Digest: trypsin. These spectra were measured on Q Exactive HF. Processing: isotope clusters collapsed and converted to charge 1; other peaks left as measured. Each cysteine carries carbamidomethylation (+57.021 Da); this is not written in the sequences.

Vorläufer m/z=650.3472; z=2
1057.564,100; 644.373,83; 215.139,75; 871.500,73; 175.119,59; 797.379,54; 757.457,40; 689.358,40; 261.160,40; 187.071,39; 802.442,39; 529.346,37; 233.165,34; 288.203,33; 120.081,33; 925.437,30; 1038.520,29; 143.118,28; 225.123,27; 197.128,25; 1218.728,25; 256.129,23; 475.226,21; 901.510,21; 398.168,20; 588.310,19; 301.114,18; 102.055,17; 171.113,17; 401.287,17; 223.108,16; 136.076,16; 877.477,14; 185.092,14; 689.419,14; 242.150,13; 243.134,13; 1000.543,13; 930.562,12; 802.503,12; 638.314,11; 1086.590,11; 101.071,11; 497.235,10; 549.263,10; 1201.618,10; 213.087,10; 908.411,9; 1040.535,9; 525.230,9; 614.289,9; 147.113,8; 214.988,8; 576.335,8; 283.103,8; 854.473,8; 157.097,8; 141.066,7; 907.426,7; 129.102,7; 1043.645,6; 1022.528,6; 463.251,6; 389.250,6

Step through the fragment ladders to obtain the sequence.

Neutral precursor mass: 1298.680 Da, from m/z 650.3472 at charge 2+.

y series, read from the C-terminus, starting from water plus a proton (19.018):
y1 175.119: +156.101 = R
y2 288.203: +113.084 = L/I
y3 401.287: +113.084 = L/I
y4 529.346: +128.059 = Q
y5 644.373: +115.027 = D
y6 757.457: +113.084 = L/I
y7 871.500: +114.043 = N
y8 1000.543: +129.043 = E
y9 1057.564: +57.021 = G
Last y ion to MH+: 242.12 = a gap that fits E + L/I, or K + N (order open)

That gives [242.12]GENLDQLLR; these steps do not settle the rest. Read L as L or I.

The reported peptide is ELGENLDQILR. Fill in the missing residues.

242.12: EL, 242.127 by calculation
Calculated mass 1298.683 Da; observed 1298.680 Da.

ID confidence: 0.99
Explained peaks:
mz,ion
101.071,immonium Q
102.055,a1
143.118,int. LG-CO
171.113,int. LG
175.119,y1
187.071,int. GE
215.139,a2
225.123,b2-H2O
242.150,int. QI
243.134,b2
283.103,int. GEN-H2O
288.203,y2
301.114,int. GEN
401.287,y3
525.230,b5-H2O
529.346,y4
638.314,b6-H2O
644.373,y5
757.457,y6
854.473,y7-NH3
871.500,y7
1000.543,y8
1040.535,y9-NH3
1057.564,y9